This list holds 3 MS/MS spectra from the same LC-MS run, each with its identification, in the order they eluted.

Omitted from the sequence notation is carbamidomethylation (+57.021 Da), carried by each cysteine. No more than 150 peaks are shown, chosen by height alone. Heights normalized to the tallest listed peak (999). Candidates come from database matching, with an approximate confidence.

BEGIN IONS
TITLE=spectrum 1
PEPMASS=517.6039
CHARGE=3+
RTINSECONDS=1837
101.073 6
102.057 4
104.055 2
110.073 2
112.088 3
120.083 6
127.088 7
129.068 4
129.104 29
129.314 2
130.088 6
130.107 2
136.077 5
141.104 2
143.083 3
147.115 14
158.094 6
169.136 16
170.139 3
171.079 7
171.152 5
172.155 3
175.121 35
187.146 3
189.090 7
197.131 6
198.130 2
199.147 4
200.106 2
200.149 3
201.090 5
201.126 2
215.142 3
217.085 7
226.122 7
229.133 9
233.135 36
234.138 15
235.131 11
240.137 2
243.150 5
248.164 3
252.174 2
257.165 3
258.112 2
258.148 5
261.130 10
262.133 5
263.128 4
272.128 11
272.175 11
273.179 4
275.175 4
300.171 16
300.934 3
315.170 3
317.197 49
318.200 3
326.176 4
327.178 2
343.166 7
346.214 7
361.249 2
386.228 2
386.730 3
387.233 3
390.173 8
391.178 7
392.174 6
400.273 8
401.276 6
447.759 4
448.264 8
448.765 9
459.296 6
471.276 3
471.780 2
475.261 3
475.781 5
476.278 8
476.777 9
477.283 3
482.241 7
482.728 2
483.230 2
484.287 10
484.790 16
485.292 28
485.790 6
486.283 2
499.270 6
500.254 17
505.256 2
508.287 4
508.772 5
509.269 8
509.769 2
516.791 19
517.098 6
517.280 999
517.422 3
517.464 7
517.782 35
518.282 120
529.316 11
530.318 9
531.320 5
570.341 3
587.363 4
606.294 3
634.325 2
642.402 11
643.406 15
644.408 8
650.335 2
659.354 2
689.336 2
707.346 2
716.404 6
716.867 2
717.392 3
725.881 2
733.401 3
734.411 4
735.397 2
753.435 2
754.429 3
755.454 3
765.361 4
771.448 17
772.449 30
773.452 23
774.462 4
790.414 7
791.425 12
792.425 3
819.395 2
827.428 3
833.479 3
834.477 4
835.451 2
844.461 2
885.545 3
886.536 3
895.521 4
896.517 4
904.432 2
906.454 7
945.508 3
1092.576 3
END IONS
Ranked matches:
  TDNKFTQEQLAQK (90%)
Chemical formula: C66H107N19O24; Share of listed intensity explained: 7%; Precursor neutral mass: 1549.790 Da
Peak annotations: 147.115 y(1); 275.175 y(2); 346.214 y(3); 459.296 y(4); 587.363 y(5); 716.404 y(6); 844.461 y(7); 945.508 y(8); 1092.576 y(9); 217.085 b(2); 606.294 b(5); 707.346 b(6); 482.728 b(8)++; 129.104 y(1)-H2O; 130.088 y(1)-NH3; 257.165 y(2)-H2O; 258.148 y(2)-NH3; 827.428 y(7)-NH3; 659.354 y(11)-NH3++; 716.867 y(12)-NH3++; 689.336 b(6)-H2O; 189.090 a(2); 101.073 Q immonium; 102.057 E immonium; 120.083 F immonium; 130.107 y(1)-H2O iso1; 483.230 b(8)++ iso1
Probably co-isolated: M(ox)IEIEKPR (2+), giving 175.121 y(1); 261.130 b(2); 272.175 y(2); 390.173 b(3); 400.273 y(3); 529.316 y(4); 642.402 y(5); 771.448 y(6)

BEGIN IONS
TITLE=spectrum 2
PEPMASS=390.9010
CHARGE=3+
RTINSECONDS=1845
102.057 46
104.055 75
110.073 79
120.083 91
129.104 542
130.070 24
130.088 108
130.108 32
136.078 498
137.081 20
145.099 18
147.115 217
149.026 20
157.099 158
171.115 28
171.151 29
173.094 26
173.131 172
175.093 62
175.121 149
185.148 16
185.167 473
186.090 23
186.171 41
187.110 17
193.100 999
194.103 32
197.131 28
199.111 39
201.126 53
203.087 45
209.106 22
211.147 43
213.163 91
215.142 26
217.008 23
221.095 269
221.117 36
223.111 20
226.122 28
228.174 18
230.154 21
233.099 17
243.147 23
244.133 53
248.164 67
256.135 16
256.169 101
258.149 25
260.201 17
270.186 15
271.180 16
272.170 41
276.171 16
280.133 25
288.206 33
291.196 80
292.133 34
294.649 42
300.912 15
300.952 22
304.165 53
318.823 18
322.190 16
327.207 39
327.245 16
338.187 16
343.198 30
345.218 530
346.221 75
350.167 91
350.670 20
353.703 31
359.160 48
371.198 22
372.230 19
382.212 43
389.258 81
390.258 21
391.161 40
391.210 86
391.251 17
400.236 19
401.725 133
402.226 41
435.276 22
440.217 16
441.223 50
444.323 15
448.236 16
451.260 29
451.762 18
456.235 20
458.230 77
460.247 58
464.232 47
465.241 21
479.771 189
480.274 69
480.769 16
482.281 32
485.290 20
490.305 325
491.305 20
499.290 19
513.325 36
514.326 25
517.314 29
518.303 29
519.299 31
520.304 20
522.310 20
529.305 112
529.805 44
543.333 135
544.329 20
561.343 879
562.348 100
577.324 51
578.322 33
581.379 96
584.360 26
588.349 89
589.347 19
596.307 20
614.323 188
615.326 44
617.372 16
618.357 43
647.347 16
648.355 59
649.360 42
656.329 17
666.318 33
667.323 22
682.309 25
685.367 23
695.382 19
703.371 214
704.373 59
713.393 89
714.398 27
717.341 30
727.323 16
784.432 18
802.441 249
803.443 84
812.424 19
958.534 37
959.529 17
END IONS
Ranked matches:
  IVGVVDKDPTK (99%)
Chemical formula: C52H91N13O17; Share of listed intensity explained: 36%; Precursor neutral mass: 1169.681 Da
Peak annotations: 147.115 y(1); 248.164 y(2); 345.218 y(3); 460.247 y(4); 588.349 y(5); 703.371 y(6); 802.441 y(7); 401.725 y(7)++; 451.260 y(8)++; 958.534 y(9); 479.771 y(9)++; 529.305 y(10)++; 213.163 b(2); 270.186 b(3); 129.104 y(1)-H2O; 130.088 y(1)-NH3; 230.154 y(2)-H2O; 327.207 y(3)-H2O; 685.367 y(6)-H2O; 784.432 y(7)-H2O; 185.167 a(2); 256.169 int(VGV); 359.160 int(DKD); 371.198 int(GVVD); 458.230 int(VDKD); 130.108 y(1)-H2O iso1; 186.171 a(2) iso1; 346.221 y(3) iso1; 402.226 y(7)++ iso1; 451.762 y(8)++ iso1; 480.274 y(9)++ iso1; 529.805 y(10)++ iso1; 589.347 y(5) iso1; 704.373 y(6) iso1; 803.443 y(7) iso1; 959.529 y(9) iso1
Probably co-isolated: GYATITR (2+), giving 175.121 y(1); 221.095 b(2); 276.171 y(2); 292.133 b(3); 389.258 y(3); 490.305 y(4); 561.343 y(5)

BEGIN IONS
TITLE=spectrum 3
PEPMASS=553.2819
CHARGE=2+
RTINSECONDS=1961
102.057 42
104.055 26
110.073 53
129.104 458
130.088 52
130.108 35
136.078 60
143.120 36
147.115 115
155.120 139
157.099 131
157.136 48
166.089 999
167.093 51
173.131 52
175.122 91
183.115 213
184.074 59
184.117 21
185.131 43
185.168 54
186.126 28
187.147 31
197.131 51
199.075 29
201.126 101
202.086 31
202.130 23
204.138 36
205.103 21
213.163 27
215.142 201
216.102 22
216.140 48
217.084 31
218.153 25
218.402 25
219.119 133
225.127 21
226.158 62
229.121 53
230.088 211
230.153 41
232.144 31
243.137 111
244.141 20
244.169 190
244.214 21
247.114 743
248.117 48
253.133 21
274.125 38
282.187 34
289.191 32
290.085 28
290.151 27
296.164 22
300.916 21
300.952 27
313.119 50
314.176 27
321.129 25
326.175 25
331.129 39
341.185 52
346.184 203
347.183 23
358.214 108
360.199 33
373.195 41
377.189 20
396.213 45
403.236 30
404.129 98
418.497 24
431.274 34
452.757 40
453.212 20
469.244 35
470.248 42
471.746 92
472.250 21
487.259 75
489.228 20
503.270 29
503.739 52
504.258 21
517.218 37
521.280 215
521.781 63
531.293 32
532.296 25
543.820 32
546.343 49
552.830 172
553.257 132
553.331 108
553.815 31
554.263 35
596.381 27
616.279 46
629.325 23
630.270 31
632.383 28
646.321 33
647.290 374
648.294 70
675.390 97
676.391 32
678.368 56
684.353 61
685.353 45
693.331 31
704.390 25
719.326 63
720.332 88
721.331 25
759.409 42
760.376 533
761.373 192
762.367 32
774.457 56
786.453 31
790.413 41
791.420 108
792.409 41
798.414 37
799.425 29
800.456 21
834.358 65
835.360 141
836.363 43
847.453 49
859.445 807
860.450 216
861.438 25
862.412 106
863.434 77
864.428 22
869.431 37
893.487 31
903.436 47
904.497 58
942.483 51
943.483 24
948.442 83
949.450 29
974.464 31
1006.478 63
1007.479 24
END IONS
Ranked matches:
  VM(ox)VICENPK (99%)
Chemical formula: C46H80N12O15S2; Share of listed intensity explained: 44%; Precursor neutral mass: 1104.549 Da
Peak annotations: 147.115 y(1); 244.169 y(2); 358.214 y(3); 487.259 y(4); 647.290 y(5); 760.376 y(6); 859.445 y(7); 1006.478 y(8); 247.114 b(2); 346.184 b(3); 129.104 y(1)-H2O; 130.088 y(1)-NH3; 226.158 y(2)-H2O; 341.185 y(3)-NH3; 469.244 y(4)-H2O; 630.270 y(5)-NH3; 942.483 y(8)-CH4SO; 183.115 b(2)-CH4SO; 282.187 b(3)-CH4SO; 219.119 a(2); 521.280 precursor-CH4SO++; 360.199 int(M(ox)VI); 373.195 int(VIC); 404.129 int(CEN); 517.218 int(ICEN); 102.057 E immonium; 104.055 M immonium; 130.108 y(1)-H2O iso1; 184.117 b(2)-CH4SO iso1; 248.117 b(2) iso1; 521.781 precursor-CH4SO++ iso1; 648.294 y(5) iso1; 860.450 y(7) iso1; 943.483 y(8)-CH4SO iso1; 1007.479 y(8) iso1

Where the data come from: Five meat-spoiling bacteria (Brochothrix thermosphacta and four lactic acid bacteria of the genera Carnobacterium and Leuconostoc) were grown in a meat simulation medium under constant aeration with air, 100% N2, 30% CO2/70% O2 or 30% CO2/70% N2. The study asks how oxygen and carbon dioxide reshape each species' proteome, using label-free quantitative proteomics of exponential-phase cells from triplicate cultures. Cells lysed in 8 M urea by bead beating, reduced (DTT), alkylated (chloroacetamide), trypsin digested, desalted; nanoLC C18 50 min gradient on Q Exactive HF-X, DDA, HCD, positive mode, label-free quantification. Sample conditions: material: bacterial cells; medium: meat simulation medium; time: exponential growth phase. The proteins underwent trypsin digestion. Instrument: Q Exactive HF-X (fragmentation by HCD).